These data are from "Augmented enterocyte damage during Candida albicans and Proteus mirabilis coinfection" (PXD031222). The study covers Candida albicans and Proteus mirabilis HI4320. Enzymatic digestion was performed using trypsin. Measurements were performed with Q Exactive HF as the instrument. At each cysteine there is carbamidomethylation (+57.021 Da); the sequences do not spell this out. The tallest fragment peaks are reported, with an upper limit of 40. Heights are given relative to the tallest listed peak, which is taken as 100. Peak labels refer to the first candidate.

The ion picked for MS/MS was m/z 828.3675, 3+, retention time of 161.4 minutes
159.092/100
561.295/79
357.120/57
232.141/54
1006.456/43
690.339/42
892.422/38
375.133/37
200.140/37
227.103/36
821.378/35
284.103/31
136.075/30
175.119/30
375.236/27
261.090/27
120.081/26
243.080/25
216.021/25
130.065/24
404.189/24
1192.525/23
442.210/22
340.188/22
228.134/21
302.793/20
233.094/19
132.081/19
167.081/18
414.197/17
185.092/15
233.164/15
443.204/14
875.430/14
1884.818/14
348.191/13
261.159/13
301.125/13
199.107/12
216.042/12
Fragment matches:
| m/z | ion |
|---|---|
| 136.075 | immonium Y |
| 159.092 | immonium W |
| 175.119 | y1+ |
| 199.107 | internal PE-CO |
| 200.140 | internal NI-CO |
| 227.103 | internal PE |
| 228.134 | internal NI |
| 233.094 | a2+ |
| 243.080 | b2-H2O+ |
| 261.090 | b2+ |
| 340.188 | internal PEL |
| 357.120 | b3-H2O+ |
| 375.133 | b3+ |
| 375.236 | y3+ |
| 414.197 | internal NIAD |
| 561.295 | y5+ |
| 690.339 | y6+ |
| 821.378 | y7+ |
| 892.422 | y8+ |
| 1006.456 | y9+ |
| 1192.525 | y10+ |
Proposed peptide: EMNIADYDPELWNAMEGEVTR (99%)
Formula: C106H159N27O38S2; Explained intensity: 66%; Bonds covered: 10 of 20; Observed mass: 2482.081 Da; Residues whose order the peaks leave open: E1-M2, I4-L11, G17-E18, V19-T20